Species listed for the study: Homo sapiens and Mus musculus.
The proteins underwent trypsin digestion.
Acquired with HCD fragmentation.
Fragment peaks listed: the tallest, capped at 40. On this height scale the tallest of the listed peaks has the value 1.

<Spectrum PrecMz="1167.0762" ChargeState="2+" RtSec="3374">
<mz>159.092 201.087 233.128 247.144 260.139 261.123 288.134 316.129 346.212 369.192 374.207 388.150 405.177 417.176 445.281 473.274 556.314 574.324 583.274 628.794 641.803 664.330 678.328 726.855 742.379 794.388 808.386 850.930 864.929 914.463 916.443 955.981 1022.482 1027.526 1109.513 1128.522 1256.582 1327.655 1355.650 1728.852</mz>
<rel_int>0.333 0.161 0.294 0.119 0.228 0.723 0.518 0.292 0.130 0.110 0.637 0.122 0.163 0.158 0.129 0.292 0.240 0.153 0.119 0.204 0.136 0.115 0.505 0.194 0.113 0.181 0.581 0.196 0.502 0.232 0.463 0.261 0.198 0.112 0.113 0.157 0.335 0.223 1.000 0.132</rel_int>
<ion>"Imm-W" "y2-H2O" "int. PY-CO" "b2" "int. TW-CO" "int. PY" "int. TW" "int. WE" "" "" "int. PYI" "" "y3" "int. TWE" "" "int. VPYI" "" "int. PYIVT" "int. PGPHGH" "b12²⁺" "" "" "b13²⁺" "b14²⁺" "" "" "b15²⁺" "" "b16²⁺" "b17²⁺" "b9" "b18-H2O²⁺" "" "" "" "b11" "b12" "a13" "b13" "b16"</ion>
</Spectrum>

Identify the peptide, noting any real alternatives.
VFSPGPHGHPDQVPYIVTWEA
Confidence: 99%

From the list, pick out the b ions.
b2, b9, b11, b12, b13, b14, b15, b16 and b17.

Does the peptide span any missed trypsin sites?
None.